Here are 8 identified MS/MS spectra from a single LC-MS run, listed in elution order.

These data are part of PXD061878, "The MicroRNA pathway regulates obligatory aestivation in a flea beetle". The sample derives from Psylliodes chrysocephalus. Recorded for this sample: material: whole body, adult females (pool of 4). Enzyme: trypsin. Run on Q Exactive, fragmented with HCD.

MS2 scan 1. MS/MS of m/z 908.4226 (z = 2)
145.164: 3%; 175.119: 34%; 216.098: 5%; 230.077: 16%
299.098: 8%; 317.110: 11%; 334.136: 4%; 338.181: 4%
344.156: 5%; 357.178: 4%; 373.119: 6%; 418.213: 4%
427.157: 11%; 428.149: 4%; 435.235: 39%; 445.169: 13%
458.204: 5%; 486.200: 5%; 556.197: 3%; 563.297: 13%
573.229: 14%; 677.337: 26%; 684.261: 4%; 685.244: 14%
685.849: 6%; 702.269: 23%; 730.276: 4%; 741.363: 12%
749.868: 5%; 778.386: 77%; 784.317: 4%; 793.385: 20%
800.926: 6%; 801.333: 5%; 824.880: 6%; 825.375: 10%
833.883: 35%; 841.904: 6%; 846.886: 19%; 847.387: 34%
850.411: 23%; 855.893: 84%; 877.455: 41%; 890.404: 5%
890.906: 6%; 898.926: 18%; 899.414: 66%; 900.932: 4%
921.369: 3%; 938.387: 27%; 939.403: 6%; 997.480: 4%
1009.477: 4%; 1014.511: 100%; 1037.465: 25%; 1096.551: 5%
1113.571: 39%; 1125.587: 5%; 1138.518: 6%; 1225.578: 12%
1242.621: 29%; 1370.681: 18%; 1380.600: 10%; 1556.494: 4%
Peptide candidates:
* DNSQQEVHVTNQPYR isolated at M+1 (almost certain)
Formula: C75H115N25O28; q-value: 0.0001; Protein: PDZ domain-containing protein (PSYICH_LOCUS9258, A0A9P0GFR4)
Peak identities:
145.164: 3% [?]; 175.119: 34% [y1+]; 216.098: 5% [internal SQ]; 230.077: 16% [b2+]
299.098: 8% [b3-H2O+]; 317.110: 11% [b3+]; 334.136: 4% [?]; 338.181: 4% [y2+]
344.156: 5% [internal SQQ]; 357.178: 4% [internal QEV]; 373.119: 6% [?]; 418.213: 4% [y3-NH3+]
427.157: 11% [b4-H2O+]; 428.149: 4% [b4-NH3+]; 435.235: 39% [y3+]; 445.169: 13% [b4+]
458.204: 5% [?]; 486.200: 5% [?]; 556.197: 3% [b5-NH3+]; 563.297: 13% [y4+]
573.229: 14% [b5+]; 677.337: 26% [y5+]; 684.261: 4% [b6-H2O+]; 685.244: 14% [b6-NH3+]
685.849: 6% [y11++]; 702.269: 23% [b6+]; 730.276: 4% [?]; 741.363: 12% [y12-NH3++]
749.868: 5% [y12++]; 778.386: 77% [y6+]; 784.317: 4% [b7-NH3+]; 793.385: 20% [y13++]
800.926: 6% [?]; 801.333: 5% [b7+]; 824.880: 6% [?]; 825.375: 10% [?]
833.883: 35% [?]; 841.904: 6% [y14-NH3++]; 846.886: 19% [?]; 847.387: 34% [?]
850.411: 23% [y14++]; 855.893: 84% [?]; 877.455: 41% [y7+]; 890.404: 5% [?]
890.906: 6% [?]; 898.926: 18% [p-H2O++]; 899.414: 66% [p-NH3++]; 900.932: 4% [?]
921.369: 3% [b8-NH3+]; 938.387: 27% [b8+]; 939.403: 6% [?]; 997.480: 4% [y8-NH3+]
1009.477: 4% [?]; 1014.511: 100% [y8+]; 1037.465: 25% [b9+]; 1096.551: 5% [y9-NH3+]
1113.571: 39% [y9+]; 1125.587: 5% [?]; 1138.518: 6% [b10+]; 1225.578: 12% [y10-NH3+]
1242.621: 29% [y10+]; 1370.681: 18% [y11+]; 1380.600: 10% [b12+]; 1556.494: 4% [?]

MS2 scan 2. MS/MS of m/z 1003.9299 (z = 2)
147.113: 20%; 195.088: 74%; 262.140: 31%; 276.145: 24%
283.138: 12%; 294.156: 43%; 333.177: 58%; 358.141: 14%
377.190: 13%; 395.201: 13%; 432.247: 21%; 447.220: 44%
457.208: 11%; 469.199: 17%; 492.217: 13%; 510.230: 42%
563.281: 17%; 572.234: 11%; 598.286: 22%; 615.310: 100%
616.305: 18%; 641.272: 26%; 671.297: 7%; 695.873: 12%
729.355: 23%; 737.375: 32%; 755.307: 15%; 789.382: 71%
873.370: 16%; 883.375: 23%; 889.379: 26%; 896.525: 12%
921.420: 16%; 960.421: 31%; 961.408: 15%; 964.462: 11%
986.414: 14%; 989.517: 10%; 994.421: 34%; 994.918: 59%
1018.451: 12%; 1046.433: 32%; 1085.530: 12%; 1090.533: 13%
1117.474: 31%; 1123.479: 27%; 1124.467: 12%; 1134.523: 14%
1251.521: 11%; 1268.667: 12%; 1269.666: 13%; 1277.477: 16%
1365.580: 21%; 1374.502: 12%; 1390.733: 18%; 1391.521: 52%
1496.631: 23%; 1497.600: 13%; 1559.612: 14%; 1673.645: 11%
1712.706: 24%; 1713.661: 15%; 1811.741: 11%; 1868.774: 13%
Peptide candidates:
* HGVTDMNQYAC(cam)NPANADK isolated at M+1 (almost certain)
Formula: C81H124N26O30S2; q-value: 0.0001; Protein: Hydroxysteroid dehydrogenase-like protein 2 (PSYICH_LOCUS8619, A0A9P0GF12)
Peak identities:
147.113: 20% [y1+]; 195.088: 74% [b2+]; 262.140: 31% [y2+]; 276.145: 24% [b3-H2O+]
283.138: 12% [internal NPA]; 294.156: 43% [b3+]; 333.177: 58% [y3+]; 358.141: 14% [?]
377.190: 13% [b4-H2O+]; 395.201: 13% [b4+]; 432.247: 21% [?]; 447.220: 44% [y4+]
457.208: 11% [?]; 469.199: 17% [?]; 492.217: 13% [b5-H2O+]; 510.230: 42% [b5+]
563.281: 17% [?]; 572.234: 11% [?]; 598.286: 22% [y6-NH3+]; 615.310: 100% [y6+]
616.305: 18% [?]; 641.272: 26% [b6+]; 671.297: 7% [?]; 695.873: 12% [?]
729.355: 23% [y7+]; 737.375: 32% [?]; 755.307: 15% [b7+]; 789.382: 71% [?]
873.370: 16% [?]; 883.375: 23% [b8+]; 889.379: 26% [y8+]; 896.525: 12% [?]
921.420: 16% [?]; 960.421: 31% [y9+]; 961.408: 15% [?]; 964.462: 11% [?]
986.414: 14% [?]; 989.517: 10% [?]; 994.421: 34% [p-H2O++]; 994.918: 59% [p-NH3++]
1018.451: 12% [?]; 1046.433: 32% [b9+]; 1085.530: 12% [?]; 1090.533: 13% [?]
1117.474: 31% [b10+]; 1123.479: 27% [y10+]; 1124.467: 12% [?]; 1134.523: 14% [?]
1251.521: 11% [y11+]; 1268.667: 12% [?]; 1269.666: 13% [?]; 1277.477: 16% [?]
1365.580: 21% [y12+]; 1374.502: 12% [b12-NH3+]; 1390.733: 18% [?]; 1391.521: 52% [b12+]
1496.631: 23% [y13+]; 1497.600: 13% [?]; 1559.612: 14% [b14+]; 1673.645: 11% [?]
1712.706: 24% [y15+]; 1713.661: 15% [?]; 1811.741: 11% [y16+]; 1868.774: 13% [y17+]

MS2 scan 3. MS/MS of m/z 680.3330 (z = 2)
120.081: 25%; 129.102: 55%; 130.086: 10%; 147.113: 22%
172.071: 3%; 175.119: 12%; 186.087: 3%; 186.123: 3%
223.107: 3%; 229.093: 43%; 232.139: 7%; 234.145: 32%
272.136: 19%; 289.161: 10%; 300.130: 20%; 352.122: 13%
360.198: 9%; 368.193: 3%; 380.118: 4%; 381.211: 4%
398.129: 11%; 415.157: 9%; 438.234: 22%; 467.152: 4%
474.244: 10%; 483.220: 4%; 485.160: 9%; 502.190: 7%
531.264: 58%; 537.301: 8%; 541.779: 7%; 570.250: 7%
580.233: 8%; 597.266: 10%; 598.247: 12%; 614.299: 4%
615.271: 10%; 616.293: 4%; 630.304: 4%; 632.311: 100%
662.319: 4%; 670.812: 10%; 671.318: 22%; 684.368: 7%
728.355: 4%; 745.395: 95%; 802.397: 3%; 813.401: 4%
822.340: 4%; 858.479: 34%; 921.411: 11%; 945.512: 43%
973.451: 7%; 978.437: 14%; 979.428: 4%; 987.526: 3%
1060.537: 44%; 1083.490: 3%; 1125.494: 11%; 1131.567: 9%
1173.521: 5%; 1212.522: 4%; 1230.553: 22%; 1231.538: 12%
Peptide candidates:
* KGAEC(cam)EFVGFSK isolated at M+1 (highly likely)
Formula: C60H91N15O19S; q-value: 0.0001; Protein: Elongation factor Tu (PSYICH_LOCUS1584, A0A9P0G7E2)
Peak identities:
120.081: 25% [F immonium]; 129.102: 55% [y1-H2O+]; 130.086: 10% [y1-NH3+]; 147.113: 22% [y1+]
172.071: 3% [?]; 175.119: 12% [?]; 186.087: 3% [?]; 186.123: 3% [b2+]
223.107: 3% [?]; 229.093: 43% [?]; 232.139: 7% [?]; 234.145: 32% [y2+]
272.136: 19% [?]; 289.161: 10% [?]; 300.130: 20% [?]; 352.122: 13% [?]
360.198: 9% [?]; 368.193: 3% [b4-H2O+]; 380.118: 4% [?]; 381.211: 4% [y3+]
398.129: 11% [?]; 415.157: 9% [?]; 438.234: 22% [y4+]; 467.152: 4% [?]
474.244: 10% [?]; 483.220: 4% [?]; 485.160: 9% [?]; 502.190: 7% [?]
531.264: 58% [?]; 537.301: 8% [y5+]; 541.779: 7% [?]; 570.250: 7% [?]
580.233: 8% [?]; 597.266: 10% [?]; 598.247: 12% [b11-NH3++]; 614.299: 4% [?]
615.271: 10% [?]; 616.293: 4% [?]; 630.304: 4% [?]; 632.311: 100% [?]
662.319: 4% [?]; 670.812: 10% [p-H2O++]; 671.318: 22% [p-NH3++]; 684.368: 7% [y6+]
728.355: 4% [?]; 745.395: 95% [?]; 802.397: 3% [?]; 813.401: 4% [y7+]
822.340: 4% [b7+]; 858.479: 34% [?]; 921.411: 11% [b8+]; 945.512: 43% [?]
973.451: 7% [y8+]; 978.437: 14% [b9+]; 979.428: 4% [?]; 987.526: 3% [?]
1060.537: 44% [?]; 1083.490: 3% [?]; 1125.494: 11% [b10+]; 1131.567: 9% [?]
1173.521: 5% [y10+]; 1212.522: 4% [b11+]; 1230.553: 22% [y11+]; 1231.538: 12% [?]

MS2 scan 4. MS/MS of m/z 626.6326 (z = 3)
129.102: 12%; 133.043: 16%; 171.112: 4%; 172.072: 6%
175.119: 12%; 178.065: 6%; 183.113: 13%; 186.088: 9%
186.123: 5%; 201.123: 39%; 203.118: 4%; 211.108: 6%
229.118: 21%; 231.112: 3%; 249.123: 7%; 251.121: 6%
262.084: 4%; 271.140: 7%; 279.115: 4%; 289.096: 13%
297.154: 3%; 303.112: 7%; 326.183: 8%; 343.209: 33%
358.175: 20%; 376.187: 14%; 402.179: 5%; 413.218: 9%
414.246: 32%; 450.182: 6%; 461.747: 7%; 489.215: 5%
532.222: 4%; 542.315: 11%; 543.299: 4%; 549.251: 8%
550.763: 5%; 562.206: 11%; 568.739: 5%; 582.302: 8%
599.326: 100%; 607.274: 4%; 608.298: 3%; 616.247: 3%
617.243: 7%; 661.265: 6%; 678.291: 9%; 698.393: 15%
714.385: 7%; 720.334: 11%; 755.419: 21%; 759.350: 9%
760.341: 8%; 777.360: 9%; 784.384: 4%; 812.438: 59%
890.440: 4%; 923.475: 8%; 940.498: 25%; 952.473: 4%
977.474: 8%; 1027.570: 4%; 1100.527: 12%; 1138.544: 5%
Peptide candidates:
* EVFMGNVC(cam)QGGVGQAPAR isolated at M+1 (almost certain)
Formula: C78H125N25O25S2; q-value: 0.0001; Protein: acetyl-CoA C-acetyltransferase (PSYICH_LOCUS9328, A0A9P0CYT3)
Peak identities:
129.102: 12% [?]; 133.043: 16% [C(cam) immonium]; 171.112: 4% [?]; 172.072: 6% [internal GN]
175.119: 12% [y1+]; 178.065: 6% [?]; 183.113: 13% [?]; 186.088: 9% [internal QG]
186.123: 5% [?]; 201.123: 39% [a2+]; 203.118: 4% [?]; 211.108: 6% [b2-H2O+]
229.118: 21% [b2+]; 231.112: 3% [?]; 249.123: 7% [?]; 251.121: 6% [internal FM-CO]
262.084: 4% [?]; 271.140: 7% [internal GNV]; 279.115: 4% [internal FM]; 289.096: 13% [internal C(cam)Q]
297.154: 3% [internal QAP]; 303.112: 7% [internal MGN]; 326.183: 8% [y3-NH3+]; 343.209: 33% [y3+]
358.175: 20% [b3-H2O+]; 376.187: 14% [b3+]; 402.179: 5% [internal MGNV]; 413.218: 9% [?]
414.246: 32% [y4+]; 450.182: 6% [internal FMGN]; 461.747: 7% [?]; 489.215: 5% [b4-H2O+]
532.222: 4% [?]; 542.315: 11% [?]; 543.299: 4% [?]; 549.251: 8% [?]
550.763: 5% [y11++]; 562.206: 11% [?]; 568.739: 5% [?]; 582.302: 8% [y6-NH3+]
599.326: 100% [y6+]; 607.274: 4% [?]; 608.298: 3% [?]; 616.247: 3% [?]
617.243: 7% [?]; 661.265: 6% [b6-NH3+]; 678.291: 9% [b6+]; 698.393: 15% [y7+]
714.385: 7% [?]; 720.334: 11% [?]; 755.419: 21% [y8+]; 759.350: 9% [b7-H2O+]
760.341: 8% [b7-NH3+]; 777.360: 9% [b7+]; 784.384: 4% [?]; 812.438: 59% [y9+]
890.440: 4% [?]; 923.475: 8% [y10-NH3+]; 940.498: 25% [y10+]; 952.473: 4% [?]
977.474: 8% [?]; 1027.570: 4% [?]; 1100.527: 12% [y11+]; 1138.544: 5% [?]

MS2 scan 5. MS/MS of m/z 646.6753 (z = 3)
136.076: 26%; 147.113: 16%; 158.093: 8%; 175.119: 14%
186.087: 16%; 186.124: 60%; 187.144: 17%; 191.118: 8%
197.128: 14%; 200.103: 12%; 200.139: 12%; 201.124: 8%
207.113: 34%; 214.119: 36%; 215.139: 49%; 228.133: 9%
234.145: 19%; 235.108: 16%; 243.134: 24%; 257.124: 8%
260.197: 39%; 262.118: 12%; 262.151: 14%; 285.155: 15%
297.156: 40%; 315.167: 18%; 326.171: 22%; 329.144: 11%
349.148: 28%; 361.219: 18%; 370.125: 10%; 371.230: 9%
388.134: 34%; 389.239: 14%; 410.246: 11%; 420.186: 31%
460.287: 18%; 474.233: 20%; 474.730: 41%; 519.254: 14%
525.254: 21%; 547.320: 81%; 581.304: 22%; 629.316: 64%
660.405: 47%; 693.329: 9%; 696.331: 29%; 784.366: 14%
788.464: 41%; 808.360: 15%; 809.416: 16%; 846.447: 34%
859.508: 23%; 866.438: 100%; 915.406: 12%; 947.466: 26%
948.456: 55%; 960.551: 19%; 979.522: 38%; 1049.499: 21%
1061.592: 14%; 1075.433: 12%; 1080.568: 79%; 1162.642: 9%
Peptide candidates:
* AYNAVGQATTTAQLSVVSR isolated at M+1 (almost certain)
Formula: C82H137N25O29; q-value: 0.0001; Protein: Titin (PSYICH_LOCUS13344, A0A9P0D1M7)
Peak identities:
136.076: 26% [Y immonium]; 147.113: 16% [?]; 158.093: 8% [y1-NH3+]; 175.119: 14% [y1+]
186.087: 16% [?]; 186.124: 60% [?]; 187.144: 17% [?]; 191.118: 8% [?]
197.128: 14% [?]; 200.103: 12% [?]; 200.139: 12% [?]; 201.124: 8% [?]
207.113: 34% [a2+]; 214.119: 36% [?]; 215.139: 49% [?]; 228.133: 9% [internal AVG]
234.145: 19% [?]; 235.108: 16% [b2+]; 243.134: 24% [?]; 257.124: 8% [internal GQA]
260.197: 39% [?]; 262.118: 12% [?]; 262.151: 14% [y2+]; 285.155: 15% [internal NAV]
297.156: 40% [?]; 315.167: 18% [?]; 326.171: 22% [?]; 329.144: 11% [?]
349.148: 28% [b3+]; 361.219: 18% [y3+]; 370.125: 10% [?]; 371.230: 9% [?]
388.134: 34% [?]; 389.239: 14% [?]; 410.246: 11% [?]; 420.186: 31% [b4+]
460.287: 18% [y4+]; 474.233: 20% [?]; 474.730: 41% [?]; 519.254: 14% [b5+]
525.254: 21% [?]; 547.320: 81% [y5+]; 581.304: 22% [?]; 629.316: 64% [?]
660.405: 47% [y6+]; 693.329: 9% [?]; 696.331: 29% [?]; 784.366: 14% [?]
788.464: 41% [y7+]; 808.360: 15% [?]; 809.416: 16% [?]; 846.447: 34% [?]
859.508: 23% [y8+]; 866.438: 100% [?]; 915.406: 12% [?]; 947.466: 26% [?]
948.456: 55% [?]; 960.551: 19% [y9+]; 979.522: 38% [?]; 1049.499: 21% [?]
1061.592: 14% [y10+]; 1075.433: 12% [?]; 1080.568: 79% [?]; 1162.642: 9% [y11+]

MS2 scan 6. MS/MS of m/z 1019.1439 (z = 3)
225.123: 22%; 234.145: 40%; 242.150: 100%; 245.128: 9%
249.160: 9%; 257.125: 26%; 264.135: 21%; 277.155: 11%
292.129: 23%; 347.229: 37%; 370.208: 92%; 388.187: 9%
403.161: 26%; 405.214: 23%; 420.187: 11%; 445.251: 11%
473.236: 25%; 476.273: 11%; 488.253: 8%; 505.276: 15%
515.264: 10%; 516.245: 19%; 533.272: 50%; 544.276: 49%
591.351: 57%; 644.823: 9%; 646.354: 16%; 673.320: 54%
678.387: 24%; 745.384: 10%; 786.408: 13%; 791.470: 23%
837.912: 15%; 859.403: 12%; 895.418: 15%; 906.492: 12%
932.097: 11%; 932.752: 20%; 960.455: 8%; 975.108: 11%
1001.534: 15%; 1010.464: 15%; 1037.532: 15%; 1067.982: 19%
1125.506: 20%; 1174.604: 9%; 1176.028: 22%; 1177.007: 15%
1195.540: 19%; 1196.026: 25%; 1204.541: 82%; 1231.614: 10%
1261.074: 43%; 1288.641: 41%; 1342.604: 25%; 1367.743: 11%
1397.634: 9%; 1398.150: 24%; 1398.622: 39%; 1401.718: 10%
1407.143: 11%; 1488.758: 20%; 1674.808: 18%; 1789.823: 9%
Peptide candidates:
* IQQYLGTDDTEDGESIGGHMDLSPFISK isolated at M+2 (almost certain)
Formula: C131H201N33O49S; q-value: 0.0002; Protein: Thioredoxin-like protein 1 (PSYICH_LOCUS8621, A0A9P0D274)
Peak identities:
225.123: 22% [b2-NH3+]; 234.145: 40% [y2+]; 242.150: 100% [b2+]; 245.128: 9% [internal PF]
249.160: 9% [internal YL-CO]; 257.125: 26% [internal QQ]; 264.135: 21% [internal QY-CO]; 277.155: 11% [internal YL]
292.129: 23% [internal QY]; 347.229: 37% [y3+]; 370.208: 92% [b3+]; 388.187: 9% [?]
403.161: 26% [?]; 405.214: 23% [internal QYL]; 420.187: 11% [internal QQY]; 445.251: 11% [?]
473.236: 25% [?]; 476.273: 11% [?]; 488.253: 8% [?]; 505.276: 15% [a4+]
515.264: 10% [b4-H2O+]; 516.245: 19% [b4-NH3+]; 533.272: 50% [b4+]; 544.276: 49% [?]
591.351: 57% [y5+]; 644.823: 9% [y12++]; 646.354: 16% [b5+]; 673.320: 54% [?]
678.387: 24% [y6+]; 745.384: 10% [?]; 786.408: 13% [b7-H2O+]; 791.470: 23% [y7+]
837.912: 15% [y16++]; 859.403: 12% [?]; 895.418: 15% [y17++]; 906.492: 12% [y8+]
932.097: 11% [?]; 932.752: 20% [?]; 960.455: 8% [?]; 975.108: 11% [?]
1001.534: 15% [?]; 1010.464: 15% [y19++]; 1037.532: 15% [y9+]; 1067.982: 19% [y20++]
1125.506: 20% [y21++]; 1174.604: 9% [y10+]; 1176.028: 22% [y22++]; 1177.007: 15% [?]
1195.540: 19% [y23-H2O++]; 1196.026: 25% [y23-NH3++]; 1204.541: 82% [y23++]; 1231.614: 10% [y11+]
1261.074: 43% [y24++]; 1288.641: 41% [y12+]; 1342.604: 25% [y25++]; 1367.743: 11% [?]
1397.634: 9% [y26-H2O++]; 1398.150: 24% [?]; 1398.622: 39% [?]; 1401.718: 10% [y13+]
1407.143: 11% [?]; 1488.758: 20% [y14+]; 1674.808: 18% [y16+]; 1789.823: 9% [y17+]

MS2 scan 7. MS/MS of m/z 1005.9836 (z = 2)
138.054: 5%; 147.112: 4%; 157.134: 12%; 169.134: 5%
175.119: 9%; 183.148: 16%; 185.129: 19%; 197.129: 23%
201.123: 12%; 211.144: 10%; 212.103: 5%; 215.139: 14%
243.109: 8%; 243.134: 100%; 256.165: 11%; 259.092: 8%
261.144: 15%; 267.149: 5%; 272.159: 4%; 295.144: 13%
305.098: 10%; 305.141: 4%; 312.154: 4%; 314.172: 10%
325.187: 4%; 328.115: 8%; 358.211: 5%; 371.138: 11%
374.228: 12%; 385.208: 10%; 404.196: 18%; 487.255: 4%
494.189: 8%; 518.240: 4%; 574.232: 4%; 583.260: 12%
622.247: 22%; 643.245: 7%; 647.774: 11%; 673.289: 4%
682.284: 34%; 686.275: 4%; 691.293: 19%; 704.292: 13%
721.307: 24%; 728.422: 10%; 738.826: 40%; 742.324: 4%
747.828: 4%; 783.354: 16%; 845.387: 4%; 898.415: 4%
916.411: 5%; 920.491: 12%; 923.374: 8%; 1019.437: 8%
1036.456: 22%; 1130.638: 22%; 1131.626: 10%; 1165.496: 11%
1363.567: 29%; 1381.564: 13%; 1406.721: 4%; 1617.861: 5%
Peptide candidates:
* YSENQVSDIEESLAALEI isolated at M+1 (almost certain)
Formula: C86H136N20O35; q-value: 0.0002; Protein: ER membrane protein complex subunit 2 (PSYICH_LOCUS9135, A0A9P0CZS5)
Peak identities:
138.054: 5% [?]; 147.112: 4% [?]; 157.134: 12% [?]; 169.134: 5% [?]
175.119: 9% [?]; 183.148: 16% [?]; 185.129: 19% [?]; 197.129: 23% [?]
201.123: 12% [?]; 211.144: 10% [?]; 212.103: 5% [?]; 215.139: 14% [?]
243.109: 8% [?]; 243.134: 100% [y2-H2O+]; 256.165: 11% [internal LAA]; 259.092: 8% [?]
261.144: 15% [y2+]; 267.149: 5% [?]; 272.159: 4% [internal SLA]; 295.144: 13% [?]
305.098: 10% [?]; 305.141: 4% [?]; 312.154: 4% [?]; 314.172: 10% [internal ALE]
325.187: 4% [?]; 328.115: 8% [?]; 358.211: 5% [?]; 371.138: 11% [?]
374.228: 12% [y3+]; 385.208: 10% [internal AALE]; 404.196: 18% [?]; 487.255: 4% [?]
494.189: 8% [b4+]; 518.240: 4% [?]; 574.232: 4% [?]; 583.260: 12% [?]
622.247: 22% [b5+]; 643.245: 7% [?]; 647.774: 11% [?]; 673.289: 4% [?]
682.284: 34% [?]; 686.275: 4% [?]; 691.293: 19% [?]; 704.292: 13% [b6-NH3+]
721.307: 24% [b6+]; 728.422: 10% [?]; 738.826: 40% [?]; 742.324: 4% [?]
747.828: 4% [?]; 783.354: 16% [?]; 845.387: 4% [?]; 898.415: 4% [?]
916.411: 5% [?]; 920.491: 12% [?]; 923.374: 8% [b8+]; 1019.437: 8% [b9-NH3+]
1036.456: 22% [b9+]; 1130.638: 22% [?]; 1131.626: 10% [?]; 1165.496: 11% [b10+]
1363.567: 29% [b12-H2O+]; 1381.564: 13% [b12+]; 1406.721: 4% [?]; 1617.861: 5% [?]

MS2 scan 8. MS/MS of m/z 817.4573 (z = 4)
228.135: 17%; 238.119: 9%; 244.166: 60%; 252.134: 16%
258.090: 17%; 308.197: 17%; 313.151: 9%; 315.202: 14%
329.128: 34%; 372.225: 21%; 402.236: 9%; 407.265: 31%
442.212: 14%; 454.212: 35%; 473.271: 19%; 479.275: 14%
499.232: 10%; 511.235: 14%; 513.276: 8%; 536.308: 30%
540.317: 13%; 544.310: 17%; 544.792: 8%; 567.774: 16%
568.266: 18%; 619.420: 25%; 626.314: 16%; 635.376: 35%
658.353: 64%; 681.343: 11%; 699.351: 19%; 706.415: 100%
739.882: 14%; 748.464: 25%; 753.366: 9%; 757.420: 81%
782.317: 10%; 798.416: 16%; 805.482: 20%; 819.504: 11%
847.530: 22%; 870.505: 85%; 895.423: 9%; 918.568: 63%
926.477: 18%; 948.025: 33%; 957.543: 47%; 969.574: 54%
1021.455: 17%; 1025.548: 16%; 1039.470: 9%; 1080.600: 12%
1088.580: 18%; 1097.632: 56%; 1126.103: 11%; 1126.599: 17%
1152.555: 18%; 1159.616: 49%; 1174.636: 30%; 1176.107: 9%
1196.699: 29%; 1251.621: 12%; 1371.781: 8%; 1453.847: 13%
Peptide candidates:
* VLPPLVEVAPPGMAPC(cam)ALGSLVQVLVNATGAPK isolated at M+1 (almost certain)
Formula: C148H249N37O41S2; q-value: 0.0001; Protein: Calponin-homology (CH) domain-containing protein (PSYICH_LOCUS5388, A0A9P0GB89)
Peak identities:
228.135: 17% [y5-H2O++]; 238.119: 9% [?]; 244.166: 60% [y2+]; 252.134: 16% [internal PPG]
258.090: 17% [internal PC(cam)]; 308.197: 17% [internal LPP]; 313.151: 9% [?]; 315.202: 14% [y3+]
329.128: 34% [internal APC(cam)]; 372.225: 21% [y4+]; 402.236: 9% [?]; 407.265: 31% [b4+]
442.212: 14% [internal PC(cam)AL]; 454.212: 35% [internal PPGMA]; 473.271: 19% [y5+]; 479.275: 14% [?]
499.232: 10% [internal PC(cam)ALG]; 511.235: 14% [?]; 513.276: 8% [?]; 536.308: 30% [internal PPLVE]
540.317: 13% [y11-H2O++]; 544.310: 17% [y6+]; 544.792: 8% [?]; 567.774: 16% [?]
568.266: 18% [?]; 619.420: 25% [b6+]; 626.314: 16% [?]; 635.376: 35% [internal PPLVEV]
658.353: 64% [y7+]; 681.343: 11% [?]; 699.351: 19% [?]; 706.415: 100% [?]
739.882: 14% [?]; 748.464: 25% [b7+]; 753.366: 9% [?]; 757.420: 81% [y8+]
782.317: 10% [?]; 798.416: 16% [?]; 805.482: 20% [?]; 819.504: 11% [?]
847.530: 22% [b8+]; 870.505: 85% [y9+]; 895.423: 9% [?]; 918.568: 63% [b9+]
926.477: 18% [?]; 948.025: 33% [y19++]; 957.543: 47% [?]; 969.574: 54% [y10+]
1021.455: 17% [?]; 1025.548: 16% [?]; 1039.470: 9% [?]; 1080.600: 12% [y11-NH3+]
1088.580: 18% [?]; 1097.632: 56% [y11+]; 1126.103: 11% [y23++]; 1126.599: 17% [y23++ isotope]
1152.555: 18% [?]; 1159.616: 49% [?]; 1174.636: 30% [y24++]; 1176.107: 9% [?]
1196.699: 29% [y12+]; 1251.621: 12% [?]; 1371.781: 8% [b14+]; 1453.847: 13% [y15+]